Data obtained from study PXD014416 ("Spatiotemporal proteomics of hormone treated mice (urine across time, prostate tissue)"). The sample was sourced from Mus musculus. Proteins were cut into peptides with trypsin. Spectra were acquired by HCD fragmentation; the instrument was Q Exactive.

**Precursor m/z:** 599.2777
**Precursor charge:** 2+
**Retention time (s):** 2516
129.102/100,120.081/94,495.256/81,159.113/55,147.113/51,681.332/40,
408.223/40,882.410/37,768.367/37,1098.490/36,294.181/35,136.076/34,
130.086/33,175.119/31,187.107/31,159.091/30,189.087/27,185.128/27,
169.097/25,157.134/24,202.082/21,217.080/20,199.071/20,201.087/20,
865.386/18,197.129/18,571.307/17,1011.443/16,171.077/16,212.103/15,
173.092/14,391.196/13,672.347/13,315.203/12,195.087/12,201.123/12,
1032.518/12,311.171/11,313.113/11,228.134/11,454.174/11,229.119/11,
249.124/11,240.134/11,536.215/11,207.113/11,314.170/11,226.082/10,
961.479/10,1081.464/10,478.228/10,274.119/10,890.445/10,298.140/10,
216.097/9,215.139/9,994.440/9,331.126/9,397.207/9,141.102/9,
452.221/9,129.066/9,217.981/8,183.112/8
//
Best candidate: VSENSWSNFK (99%)
PTMs: none | Formula: C53H76N14O18 | Intensity explained: 66% | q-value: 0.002 | From protein: Seminal vesicle secretory protein 5 (Svs5, P30933) | Taxon: Mus musculus | Measured neutral mass: 1196.541 Da | Cleavage: one end was not made by the enzyme | Stretches of unproven order: none
Fragment assignments: 120.081: Imm-F | 129.102: y1-H2O | 130.086: y1-NH3 | 147.113: y1 | 159.091: Imm-W | 159.113: a2 | 169.097: b2-H2O | 187.107: b2 | 189.087: int SE-CO | 199.071: int SE-H2O | 202.082: int NS | 217.080: int SE | 274.119: int SW | 294.181: y2 | 298.140: b3-H2O | 313.113: int SEN-H2O | 331.126: int SEN | 391.196: y3-NH3 | 408.223: y3 | 478.228: y4-NH3 | 495.256: y4 | 681.332: y5 | 768.367: y6 | 865.386: y7-NH3 | 882.410: y7 | 1011.443: y8 | 1081.464: y9-NH3 | 1098.490: y9